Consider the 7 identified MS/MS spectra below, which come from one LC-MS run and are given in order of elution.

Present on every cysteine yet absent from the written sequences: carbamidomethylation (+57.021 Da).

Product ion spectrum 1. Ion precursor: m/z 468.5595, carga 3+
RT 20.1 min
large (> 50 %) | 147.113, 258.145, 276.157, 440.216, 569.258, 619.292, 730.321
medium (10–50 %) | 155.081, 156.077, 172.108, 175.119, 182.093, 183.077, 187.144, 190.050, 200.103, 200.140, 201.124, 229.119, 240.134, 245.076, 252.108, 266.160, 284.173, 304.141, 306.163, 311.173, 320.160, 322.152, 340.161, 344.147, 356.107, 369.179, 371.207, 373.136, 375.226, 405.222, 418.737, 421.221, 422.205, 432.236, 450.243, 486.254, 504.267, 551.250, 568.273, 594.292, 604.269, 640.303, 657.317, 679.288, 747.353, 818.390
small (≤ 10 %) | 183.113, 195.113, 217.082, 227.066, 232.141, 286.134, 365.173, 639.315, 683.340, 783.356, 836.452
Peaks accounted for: y1 = 147.113, a2 = 172.108, b2-18 = 182.093, b2-17 = 183.077, b2 = 200.103, int. AK = 200.140, int. EV-28 = 201.124, int. DE-28 = 217.082, int. DE-18 = 227.066, int. EV = 229.119, int. DE = 245.076, y2-18 = 258.145, y2 = 276.157, b3-17 = 311.173, b6-18^2+ = 320.160, int. DEV = 344.147, y6-18^2+ = 365.173, int. QDE = 373.136, y3 = 375.226, b4-17 = 440.216, y4-18 = 486.254, y4 = 504.267, b5-18 = 568.273, b5-17 = 569.258, y5 = 619.292, b6-18 = 639.315, b6-17 = 640.303, b6 = 657.317, y6-17 = 730.321, y6 = 747.353, y7 = 818.390
Peptide call: QAKEEAQDEVEK 0.99
Modifications: none; Formula: C57H94N16O25; Precursor mass error: -0.7 ppm; Explained intensity: 60%; Cleavages seen: 8 of 11; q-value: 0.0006; Stretches of unproven order: Q1-A2, K3-E5

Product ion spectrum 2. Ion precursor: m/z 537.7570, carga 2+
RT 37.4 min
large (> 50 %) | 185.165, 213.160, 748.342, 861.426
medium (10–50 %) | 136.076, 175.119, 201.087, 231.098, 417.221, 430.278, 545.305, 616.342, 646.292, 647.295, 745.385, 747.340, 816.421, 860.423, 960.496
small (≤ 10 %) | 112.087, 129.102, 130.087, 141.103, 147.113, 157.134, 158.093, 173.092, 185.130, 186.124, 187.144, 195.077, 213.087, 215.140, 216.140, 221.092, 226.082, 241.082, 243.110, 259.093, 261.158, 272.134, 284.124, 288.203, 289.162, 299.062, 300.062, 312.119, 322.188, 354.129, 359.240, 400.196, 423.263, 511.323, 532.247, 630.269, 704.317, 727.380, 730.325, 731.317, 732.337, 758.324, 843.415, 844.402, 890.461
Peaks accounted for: R-17 immonium = 112.087, y1-17 = 158.093, y1 = 175.119, a2 = 231.098, b2-18 = 241.082, b2 = 259.093, y2 = 288.203, b3-18 = 312.119, y3 = 359.240, y4 = 430.278, y5 = 545.305, y6 = 616.342, y7-18 = 727.380, y7 = 745.385, y8 = 816.421
Peptide call: EEAEADAALR 0.99
Modifications: none; Formula: C43H71N13O19; Precursor mass error: +0.5 ppm; Explained intensity: 22%; Cleavages seen: 8 of 9; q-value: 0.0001; Stretches of unproven order: none
Further peaks fit a co-eluting peptide: IVITNDQNR, charge 2, m/z 536.79; its peaks: b2 = 213.160, y2 = 289.162, y3 = 417.221, y4 = 532.247, y5 = 646.292, y6 = 747.340, y7 = 860.423

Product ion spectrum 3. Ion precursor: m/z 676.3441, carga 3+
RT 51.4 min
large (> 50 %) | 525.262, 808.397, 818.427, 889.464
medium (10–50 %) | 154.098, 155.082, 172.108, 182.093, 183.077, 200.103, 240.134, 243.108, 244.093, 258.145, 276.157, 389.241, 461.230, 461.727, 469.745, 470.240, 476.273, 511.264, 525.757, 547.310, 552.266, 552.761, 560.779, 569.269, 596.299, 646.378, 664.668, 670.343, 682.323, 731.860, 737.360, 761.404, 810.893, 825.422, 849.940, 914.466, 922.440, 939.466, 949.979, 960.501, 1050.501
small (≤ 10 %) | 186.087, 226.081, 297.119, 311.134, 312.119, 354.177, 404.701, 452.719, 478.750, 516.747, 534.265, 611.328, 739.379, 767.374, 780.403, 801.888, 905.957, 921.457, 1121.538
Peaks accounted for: a2 = 172.108, b2-18 = 182.093, b2-17 = 183.077, int. AN = 186.087, b2 = 200.103, int. PAA = 240.134, int. NQ = 243.108, int. AGD = 244.093, y2-18 = 258.145, y2 = 276.157, b3-18 = 311.134, b3-17 = 312.119, int. PAAN = 354.177, y3 = 389.241, b8-17^2+ = 404.701, b9-18^2+ = 461.230, b9-17^2+ = 461.727, b9^2+ = 470.240, y4 = 476.273, b10-18^2+ = 525.262, b10-17^2+ = 525.757, b10^2+ = 534.265, y5 = 547.310, b11-18^2+ = 560.779, b5-17 = 569.269, b12-18^2+ = 596.299, y6 = 646.378, p-18^3+ = 670.343, b14-18^2+ = 682.323, b15-18^2+ = 731.860, b7-17 = 737.360, y7 = 761.404, b16-18^2+ = 767.374, b8-17 = 808.397, b17-18^2+ = 810.893, y8 = 818.427, b8 = 825.422, y17^2+ = 849.940, y9 = 889.464, y18-17^2+ = 905.957, y18^2+ = 914.466, b9-18 = 921.457, b9-17 = 922.440, b9 = 939.466, y19^2+ = 949.979, y10 = 960.501, b10-17 = 1050.501, b11-17 = 1121.538
Peptide call: QAETRPAANQAAGDVASLEK 0.99
Modifications: none; Formula: C83H139N27O32; Precursor mass error: +1.2 ppm; Explained intensity: 86%; Cleavages seen: 14 of 19; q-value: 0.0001; Stretches of unproven order: T4-A8, E19-K20

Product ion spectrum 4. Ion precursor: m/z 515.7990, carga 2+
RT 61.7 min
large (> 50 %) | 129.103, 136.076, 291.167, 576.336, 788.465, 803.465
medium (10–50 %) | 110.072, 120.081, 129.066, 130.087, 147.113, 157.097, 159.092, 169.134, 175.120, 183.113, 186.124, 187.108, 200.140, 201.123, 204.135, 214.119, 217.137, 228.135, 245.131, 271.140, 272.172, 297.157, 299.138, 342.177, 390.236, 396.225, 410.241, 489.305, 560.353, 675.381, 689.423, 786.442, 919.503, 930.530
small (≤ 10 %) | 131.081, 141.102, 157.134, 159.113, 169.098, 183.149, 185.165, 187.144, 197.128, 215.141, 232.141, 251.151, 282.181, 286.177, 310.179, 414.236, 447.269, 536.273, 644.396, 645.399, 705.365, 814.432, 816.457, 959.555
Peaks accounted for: b2 = 129.066, y1-18 = 129.103, y1-17 = 130.087, y1 = 147.113, y2-18 = 186.124, y2-17 = 187.108, a3 = 200.140, y2 = 204.135, b3 = 228.135, int. GVN = 271.140, int. SVV = 286.177, y3 = 291.167, b4 = 342.177, y4 = 390.236, int. VNIS = 414.236, y5 = 489.305, y6 = 576.336, y7 = 689.423, y8-17 = 786.442, y8 = 803.465, y10 = 959.555
Peptide call: AGVNISVVSGK 0.99
Modifications: none; Formula: C44H79N13O15; Precursor mass error: +1.5 ppm; Explained intensity: 47%; Cleavages seen: 10 of 10; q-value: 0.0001; Stretches of unproven order: none
Further peaks fit a co-eluting peptide: IMIDLSGKR, charge 2, m/z 516.80; its peaks: y1 = 175.120, b2 = 245.131, y4 = 447.269, y5 = 560.353, y6 = 675.381, y7 = 788.465, y8 = 919.503

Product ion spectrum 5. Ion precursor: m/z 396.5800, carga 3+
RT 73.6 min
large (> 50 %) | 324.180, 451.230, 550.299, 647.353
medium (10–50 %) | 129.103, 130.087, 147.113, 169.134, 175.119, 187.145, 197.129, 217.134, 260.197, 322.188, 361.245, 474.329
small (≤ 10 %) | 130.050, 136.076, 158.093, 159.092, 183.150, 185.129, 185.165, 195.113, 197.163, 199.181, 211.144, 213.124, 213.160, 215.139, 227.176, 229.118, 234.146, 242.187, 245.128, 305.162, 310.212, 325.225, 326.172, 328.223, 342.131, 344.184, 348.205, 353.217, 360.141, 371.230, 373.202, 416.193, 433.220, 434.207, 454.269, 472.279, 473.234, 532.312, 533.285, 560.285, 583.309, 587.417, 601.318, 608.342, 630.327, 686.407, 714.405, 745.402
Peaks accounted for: y1-18 = 129.103, y1-17 = 130.087, y1 = 147.113, b2 = 242.187, y2 = 260.197, b3-18 = 353.217, y3 = 361.245, b3 = 371.230, b4-18 = 454.269, b4 = 472.279, y4 = 474.329, b5-18 = 583.309, y5 = 587.417, b5 = 601.318, a6 = 686.407, b6 = 714.405
Peptide call: KLETELITLK 0.99
Modifications: none; Formula: C54H98N12O17; Precursor mass error: +0.7 ppm; Explained intensity: 21%; Cleavages seen: 8 of 9; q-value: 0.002; Stretches of unproven order: K1-L2

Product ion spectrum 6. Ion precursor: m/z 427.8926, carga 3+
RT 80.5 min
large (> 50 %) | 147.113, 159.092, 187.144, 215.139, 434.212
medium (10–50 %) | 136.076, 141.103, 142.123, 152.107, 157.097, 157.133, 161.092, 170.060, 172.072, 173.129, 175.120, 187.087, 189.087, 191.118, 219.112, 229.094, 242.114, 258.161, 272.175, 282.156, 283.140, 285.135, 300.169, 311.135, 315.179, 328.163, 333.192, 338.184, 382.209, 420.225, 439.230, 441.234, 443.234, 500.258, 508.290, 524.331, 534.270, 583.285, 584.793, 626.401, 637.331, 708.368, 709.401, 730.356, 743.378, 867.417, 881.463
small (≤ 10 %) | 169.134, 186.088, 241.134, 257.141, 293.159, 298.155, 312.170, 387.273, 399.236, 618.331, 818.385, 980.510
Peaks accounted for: Y immonium = 136.076, y1 = 147.113, W immonium = 159.092, int. TS-28 = 161.092, a2 = 187.144, int. TS = 189.087, b2 = 215.139, int. HF-28 = 257.141, y4-18^2+ = 283.140, int. HF = 285.135, y2 = 333.192, int. SIH = 338.184, y3 = 420.225, y6^2+ = 434.212, int. TSIH = 439.230, y8^2+ = 534.270, y4 = 583.285, y9^2+ = 584.793, y5 = 730.356, y6 = 867.417
Peptide call: LTSIHFYSWK 0.99
Modifications: none; Formula: C63H88N14O15; Precursor mass error: +0.5 ppm; Explained intensity: 47%; Cleavages seen: 8 of 9; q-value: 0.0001; Stretches of unproven order: S3-I4

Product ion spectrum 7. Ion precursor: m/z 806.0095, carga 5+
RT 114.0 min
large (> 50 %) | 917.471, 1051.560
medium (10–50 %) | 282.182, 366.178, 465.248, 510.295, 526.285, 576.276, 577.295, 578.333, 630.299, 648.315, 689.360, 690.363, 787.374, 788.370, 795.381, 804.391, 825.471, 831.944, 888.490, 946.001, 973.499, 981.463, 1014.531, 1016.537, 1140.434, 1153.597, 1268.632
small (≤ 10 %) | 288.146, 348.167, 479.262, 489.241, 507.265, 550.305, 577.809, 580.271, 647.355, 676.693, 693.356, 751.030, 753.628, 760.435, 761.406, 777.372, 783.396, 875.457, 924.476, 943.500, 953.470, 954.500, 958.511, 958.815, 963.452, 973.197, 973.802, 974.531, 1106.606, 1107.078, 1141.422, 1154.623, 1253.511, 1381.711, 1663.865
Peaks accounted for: int. PAL = 282.182, b3-18 = 288.146, int. LHD = 366.178, int. IDHV = 465.248, int. LHDL = 479.262, y4 = 489.241, int. PAIID = 510.295, y5 = 576.276, y10^2+ = 577.295, b6-18 = 630.299, int. PAIIDH = 647.355, b6 = 648.315, y18^3+ = 676.693, y6 = 689.360, b19^3+ = 751.030, b7-18 = 777.372, b7 = 795.381, y7 = 804.391, y15^2+ = 831.944, y16^2+ = 888.490, y8 = 917.471, y17^2+ = 946.001, a8 = 953.470, b8-18 = 963.452, b8 = 981.463, y18^2+ = 1014.531, y9 = 1016.537, y20^2+ = 1106.606, y10 = 1153.597, y21-17^2+ = 1154.623, y11 = 1268.632, y12 = 1381.711
Peptide call: HPALNDFWKFSNDEIALHDLPAIIDHVLDISGQER 0.99
Modifications: none; Formula: C182H273N49O55; Precursor mass error: +1.0 ppm; Explained intensity: 58%; Cleavages seen: 17 of 34; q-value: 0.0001; Stretches of unproven order: H1-D6, K9-I15, A16-L17, P21-I23, G32-R35

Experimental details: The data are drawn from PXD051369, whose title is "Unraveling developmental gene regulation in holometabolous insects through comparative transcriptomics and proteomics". This one is from Bombyx mori. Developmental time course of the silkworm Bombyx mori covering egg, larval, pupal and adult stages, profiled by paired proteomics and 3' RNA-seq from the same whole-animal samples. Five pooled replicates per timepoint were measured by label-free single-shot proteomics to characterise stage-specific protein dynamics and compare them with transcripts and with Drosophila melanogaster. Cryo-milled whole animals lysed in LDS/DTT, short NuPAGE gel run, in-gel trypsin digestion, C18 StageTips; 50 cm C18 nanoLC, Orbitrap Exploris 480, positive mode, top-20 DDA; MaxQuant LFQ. Experimental condition: material: whole animal; time: egg, freshly laid (white); stage: egg. Proteins were cut into peptides with trypsin. Spectra were recorded on Orbitrap Exploris 480 using HCD fragmentation.